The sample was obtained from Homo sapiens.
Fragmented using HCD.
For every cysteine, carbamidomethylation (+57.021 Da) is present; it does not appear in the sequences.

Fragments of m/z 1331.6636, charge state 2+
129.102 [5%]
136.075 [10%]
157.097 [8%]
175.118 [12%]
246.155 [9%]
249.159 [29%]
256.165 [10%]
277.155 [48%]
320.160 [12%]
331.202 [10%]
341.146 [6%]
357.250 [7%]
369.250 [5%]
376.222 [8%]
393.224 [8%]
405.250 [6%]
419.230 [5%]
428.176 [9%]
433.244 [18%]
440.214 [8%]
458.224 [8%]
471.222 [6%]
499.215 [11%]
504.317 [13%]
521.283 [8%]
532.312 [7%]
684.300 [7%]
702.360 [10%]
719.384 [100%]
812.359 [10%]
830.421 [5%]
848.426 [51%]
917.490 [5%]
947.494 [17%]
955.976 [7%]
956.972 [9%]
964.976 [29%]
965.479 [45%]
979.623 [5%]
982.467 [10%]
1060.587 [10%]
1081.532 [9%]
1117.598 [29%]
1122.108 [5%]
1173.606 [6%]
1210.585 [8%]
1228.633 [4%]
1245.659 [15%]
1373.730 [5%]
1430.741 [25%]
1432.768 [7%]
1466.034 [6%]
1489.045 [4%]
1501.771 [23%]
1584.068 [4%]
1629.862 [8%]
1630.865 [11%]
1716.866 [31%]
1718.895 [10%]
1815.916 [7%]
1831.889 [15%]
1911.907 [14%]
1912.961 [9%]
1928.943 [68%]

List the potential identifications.
YLVGVSDPN(+0.98)SQAGQQGLVEPTQFAR
Posterior probability: 0.95

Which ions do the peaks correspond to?
VG-28 internal at 129.102 | immonium Y at 136.075 | VG internal at 157.097 | y1 at 175.118 | y2 at 246.155 | a2 at 249.159 | VGV internal at 256.165 | b2 at 277.155 | LVGV internal at 369.250 | b3 at 376.222 | y3 at 393.224 | a4 at 405.250 | PN(+0.98)SQ internal at 428.176 | b4 at 433.244 | PN(+0.98)SQA internal at 499.215 | a5 at 504.317 | y4 at 521.283 | b5 at 532.312 | y6-17 at 702.360 | y6 at 719.384 | y7-18 at 830.421 | y7 at 848.426 | y8 at 947.494 | y18-18^2+ at 955.976 | y18^2+ at 964.976 | y18^2+ isotope at 965.479 | y9 at 1060.587 | y10 at 1117.598 | y11-17 at 1228.633 | y11 at 1245.659 | y13 at 1430.741 | y14 at 1501.771 | y16 at 1716.866 | y17 at 1831.889 | y18-17 at 1911.907 | y18 at 1928.943

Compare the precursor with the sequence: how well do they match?
A theoretical m/z of 1331.6590 puts the error at +3.4 ppm.

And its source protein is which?
Talin-1 (TLN1, Q9Y490), residues 1445 to 1469.

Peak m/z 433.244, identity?
The peak at m/z 433.244 is assigned to b4, which represents the first 4 residues (YLVG), charge 1+.